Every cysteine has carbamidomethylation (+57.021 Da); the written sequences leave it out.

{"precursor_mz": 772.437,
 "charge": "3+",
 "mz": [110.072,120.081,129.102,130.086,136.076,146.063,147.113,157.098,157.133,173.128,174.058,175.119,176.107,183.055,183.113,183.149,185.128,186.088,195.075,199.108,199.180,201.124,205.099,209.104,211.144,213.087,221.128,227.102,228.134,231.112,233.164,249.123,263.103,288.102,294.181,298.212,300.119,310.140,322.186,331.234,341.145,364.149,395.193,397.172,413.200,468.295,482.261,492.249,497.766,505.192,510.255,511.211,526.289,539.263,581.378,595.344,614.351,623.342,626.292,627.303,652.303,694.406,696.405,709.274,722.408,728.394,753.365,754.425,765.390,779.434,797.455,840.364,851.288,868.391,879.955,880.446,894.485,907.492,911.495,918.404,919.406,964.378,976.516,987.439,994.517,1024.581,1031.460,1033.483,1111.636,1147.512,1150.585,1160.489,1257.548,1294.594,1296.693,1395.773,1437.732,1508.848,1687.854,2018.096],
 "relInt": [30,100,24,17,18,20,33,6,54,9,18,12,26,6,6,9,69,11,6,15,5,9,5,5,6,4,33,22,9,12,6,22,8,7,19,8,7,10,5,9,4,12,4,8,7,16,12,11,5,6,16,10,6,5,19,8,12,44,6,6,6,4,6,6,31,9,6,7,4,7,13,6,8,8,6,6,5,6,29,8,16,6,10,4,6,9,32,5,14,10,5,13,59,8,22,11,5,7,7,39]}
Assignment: ALLPPDSILVGQSLNTDLHALK, 0.99
Modifications: none; Chemical formula: C104H175N27O32; Calculated monoisotopic mass: 2314.2896 Da; Bonds covered: 13 of 21; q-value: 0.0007; Measured neutral mass: 2314.289 Da
Fragment matches:
147.11 → y1+
331.23 → y3+
468.30 → y4+
581.38 → y5+
696.41 → y6+
797.46 → y7+
911.50 → y8+
1024.58 → y9+
1296.69 → y12+
1395.77 → y13+
1508.85 → y14+
2018.10 → y19+
185.13 → b2+
298.21 → b3+
129.10 → y1-H2O+
130.09 → y1-NH3+
779.43 → y7-H2O+
157.13 → a2+
300.12 → int PDS
310.14 → int PPD
322.19 → int LHA
397.17 → int PPDS
510.26 → int PPDSI
526.29 → int PDSIL
623.34 → int PPDSIL
110.07 → immonium H

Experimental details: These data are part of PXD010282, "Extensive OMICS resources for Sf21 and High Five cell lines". The study covers Spodoptera frugiperda and Trichoplusia ni. Sample conditions: strain: Sf21; material: cells; extract: tryptic peptides, high pH reversed-phase prefractionated; method: MaxQuant Andromeda peak list, HCD FTMS. Enzyme used for proteolysis: trypsin. Where isotope peaks gave a fragment's charge, it was converted to its singly charged m/z.